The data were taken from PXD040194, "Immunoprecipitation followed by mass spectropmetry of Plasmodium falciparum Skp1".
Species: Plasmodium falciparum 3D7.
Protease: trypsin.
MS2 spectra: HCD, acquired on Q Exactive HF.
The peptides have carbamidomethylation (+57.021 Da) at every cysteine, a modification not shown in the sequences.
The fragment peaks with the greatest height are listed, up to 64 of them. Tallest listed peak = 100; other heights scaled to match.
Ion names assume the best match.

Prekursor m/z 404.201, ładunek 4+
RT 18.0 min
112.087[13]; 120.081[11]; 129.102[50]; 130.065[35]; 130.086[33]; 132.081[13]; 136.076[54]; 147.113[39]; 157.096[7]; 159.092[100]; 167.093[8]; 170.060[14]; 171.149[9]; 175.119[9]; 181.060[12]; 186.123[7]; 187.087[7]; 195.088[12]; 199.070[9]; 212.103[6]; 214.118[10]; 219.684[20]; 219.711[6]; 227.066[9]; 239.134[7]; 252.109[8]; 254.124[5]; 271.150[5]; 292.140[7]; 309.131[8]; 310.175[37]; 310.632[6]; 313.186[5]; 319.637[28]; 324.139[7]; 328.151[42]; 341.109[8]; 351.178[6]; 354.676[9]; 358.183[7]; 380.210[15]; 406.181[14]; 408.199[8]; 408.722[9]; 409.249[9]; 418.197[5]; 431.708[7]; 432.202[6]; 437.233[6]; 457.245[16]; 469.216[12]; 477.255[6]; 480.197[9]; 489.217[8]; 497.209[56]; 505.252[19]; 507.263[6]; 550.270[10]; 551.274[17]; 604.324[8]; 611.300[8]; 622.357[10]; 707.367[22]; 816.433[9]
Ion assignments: 159.092 immonium W | 497.209 b4-H2O | 136.076 immonium Y | 129.102 y1-H2O | 147.113 y1 | 310.175 y2 | 130.086 y1-NH3 | 505.252 int PGHNV | 457.245 y8^2 | 380.210 y6^2 | 406.181 int PGHN | 112.087 immonium R-NH3 | 195.088 int GH | 622.357 y5 | 214.118 int NV | 408.722 y7^2 | 227.066 b2-H2O | 409.249 y3 | 816.433 y7 | 252.109 int HN | 341.109 b3-H2O | 408.199 int GHNV | 167.093 int GH-CO | 309.131 int GHN | 186.123 int NV-CO | 292.140 int PGH | 351.178 int HNV | 313.186 int NVV | 271.150 int NR
Best match: EDNRWPGHNVVYK
Est. probability: 99%
Mods: none | Chemical formula: C72H104N22O21 | Backbone bonds with an ion: 7 of 12 | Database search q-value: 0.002 | Protein: Phosphoglycerate mutase (PF3D7_1120100, Q8IIG6) | Position in protein: 129-141 | Organism: Plasmodium falciparum